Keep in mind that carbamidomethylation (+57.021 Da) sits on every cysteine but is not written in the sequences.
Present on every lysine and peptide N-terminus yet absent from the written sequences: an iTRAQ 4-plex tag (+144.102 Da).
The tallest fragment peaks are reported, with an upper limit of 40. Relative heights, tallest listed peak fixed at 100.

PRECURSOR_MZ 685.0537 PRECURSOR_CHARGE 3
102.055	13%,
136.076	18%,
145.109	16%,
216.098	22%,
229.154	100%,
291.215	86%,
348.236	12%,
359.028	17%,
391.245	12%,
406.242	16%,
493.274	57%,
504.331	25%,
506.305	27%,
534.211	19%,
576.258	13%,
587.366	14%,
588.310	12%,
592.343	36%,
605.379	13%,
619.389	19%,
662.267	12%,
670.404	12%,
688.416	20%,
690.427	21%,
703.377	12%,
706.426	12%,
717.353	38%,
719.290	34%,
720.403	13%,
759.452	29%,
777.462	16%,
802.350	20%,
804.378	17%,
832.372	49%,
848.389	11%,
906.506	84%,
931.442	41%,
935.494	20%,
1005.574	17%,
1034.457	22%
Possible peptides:
- VFLTTAEVISQQVSDK: confident
Elemental formula: C86[13C]6H153N21[15N]2O29
Monoisotopic mass: 2052.1347 Da
Precursor mass error: +2.2 ppm
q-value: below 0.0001
Species: Mus musculus
Measured neutral mass: 2052.139 Da
Residues the ladder does not order: V1-F2, S10-Q11
Assigned peaks:
291.215  y1
406.242  y2
493.274  y3
592.343  y4
720.403  y5
935.494  y7
391.245  b2
504.331  b3
605.379  b4
706.426  b5
777.462  b6
906.506  b7
1005.574  b8
703.377  y5-NH3
587.366  b4-H2O
688.416  b5-H2O
759.452  b6-H2O
216.098  int. SQ
102.055  Imm-E
145.109  cleaved tag

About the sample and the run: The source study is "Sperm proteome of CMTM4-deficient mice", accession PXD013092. This one is from Mus musculus. Sample details: material: sperm; itraq mix: Cmtm4 knockout and wild type. The proteins underwent trypsin digestion. Which instrument? Q Exactive.